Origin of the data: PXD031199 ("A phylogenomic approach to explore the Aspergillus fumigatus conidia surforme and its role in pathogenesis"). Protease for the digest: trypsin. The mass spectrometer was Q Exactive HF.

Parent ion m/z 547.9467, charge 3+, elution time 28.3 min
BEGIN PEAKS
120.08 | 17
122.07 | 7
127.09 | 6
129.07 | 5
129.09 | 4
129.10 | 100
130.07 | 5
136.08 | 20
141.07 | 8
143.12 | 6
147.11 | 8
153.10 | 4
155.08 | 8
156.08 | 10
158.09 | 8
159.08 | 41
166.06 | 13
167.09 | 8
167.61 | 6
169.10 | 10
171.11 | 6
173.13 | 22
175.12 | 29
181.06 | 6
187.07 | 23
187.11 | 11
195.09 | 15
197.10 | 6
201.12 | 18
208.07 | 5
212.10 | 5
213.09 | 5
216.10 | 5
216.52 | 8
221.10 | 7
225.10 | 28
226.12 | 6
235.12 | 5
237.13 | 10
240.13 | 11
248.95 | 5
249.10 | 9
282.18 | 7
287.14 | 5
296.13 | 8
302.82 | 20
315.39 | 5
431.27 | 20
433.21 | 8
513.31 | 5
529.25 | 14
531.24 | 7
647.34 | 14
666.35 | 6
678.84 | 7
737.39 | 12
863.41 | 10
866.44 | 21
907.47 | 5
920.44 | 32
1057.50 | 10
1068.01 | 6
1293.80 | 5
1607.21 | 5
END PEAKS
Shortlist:
  DAVSIVHGTDTDKQR [99%]
PTMs: none | Molecular formula: C67H112N22O26 | Bonds covered: 8 of 14 | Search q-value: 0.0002 | Stretches of unproven order: D1-A2, S4-V6, T9-D10, T11-D12, K13-Q14
Interpreted peaks:
* 158.09 = y1-NH3
* 159.08 = a2
* 175.12 = y1
* 187.07 = b2
* 296.13 = int. HGT
* 431.27 = y3
* 529.25 = y9(2+)
* 647.34 = y5
* 678.84 = y12(2+)
* 863.41 = y7
* 920.44 = y8
* 1057.50 = y9